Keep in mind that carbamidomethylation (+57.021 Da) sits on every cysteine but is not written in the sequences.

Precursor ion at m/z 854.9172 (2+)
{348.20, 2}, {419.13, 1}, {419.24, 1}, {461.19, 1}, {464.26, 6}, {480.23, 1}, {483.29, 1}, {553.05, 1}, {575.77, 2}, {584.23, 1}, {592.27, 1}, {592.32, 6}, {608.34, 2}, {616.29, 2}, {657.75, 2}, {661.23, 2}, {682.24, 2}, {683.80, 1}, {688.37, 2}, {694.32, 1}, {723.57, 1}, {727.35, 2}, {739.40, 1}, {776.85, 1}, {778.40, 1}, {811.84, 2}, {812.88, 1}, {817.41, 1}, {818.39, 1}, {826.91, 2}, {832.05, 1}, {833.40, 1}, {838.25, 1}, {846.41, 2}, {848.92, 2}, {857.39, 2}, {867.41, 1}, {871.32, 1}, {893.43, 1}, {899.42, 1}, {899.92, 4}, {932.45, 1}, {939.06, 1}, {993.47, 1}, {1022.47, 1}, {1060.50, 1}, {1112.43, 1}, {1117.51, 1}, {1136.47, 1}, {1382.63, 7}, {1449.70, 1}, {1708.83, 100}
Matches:
  AALAHQGGADEPLTDSR: fairly confident, 90%
Chemical formula: C70H113N23O27
Bond coverage: 6 of 16
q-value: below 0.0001
Measured neutral mass: 1707.820 Da
Explained peaks: 464.26 [b5] | 592.32 [b6] | 688.37 [y6] | 817.41 [y7] | 846.41 [prec-NH3^2] | 1060.50 [y10] | 1117.51 [y11] | 1382.63 [y13] | 1708.83 [prec]

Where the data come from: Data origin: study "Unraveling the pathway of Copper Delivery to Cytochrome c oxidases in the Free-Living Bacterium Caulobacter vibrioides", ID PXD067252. Derived from Caulobacter vibrioides NA1000. Recorded for this sample: strain: NA1000; material: whole cells. Proteolysis: trypsin. The spectra were recorded on timsTOF Pro.